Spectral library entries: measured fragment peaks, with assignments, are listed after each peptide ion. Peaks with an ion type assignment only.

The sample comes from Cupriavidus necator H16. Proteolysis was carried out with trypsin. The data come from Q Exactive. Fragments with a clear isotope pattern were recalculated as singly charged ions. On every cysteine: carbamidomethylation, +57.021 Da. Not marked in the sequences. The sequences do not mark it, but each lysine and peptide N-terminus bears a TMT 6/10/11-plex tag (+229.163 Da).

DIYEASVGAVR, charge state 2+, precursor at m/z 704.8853
102.056	39	immonium E
112.088	46	immonium R-NH3
136.077	97	immonium Y
158.093	66	y1-NH3
175.120	310	y1
230.172	493	tag ion
257.162	40	y2-NH3
345.199	156	b1
430.289	36	a2
458.283	52	b2
659.387	73	y7
750.389	66	b4
821.423	50	b5
908.461	45	b6
951.492	63	y9
1064.568	118	y10
1135.584	37	b9
1408.767	999	p
How sure: secure, 99%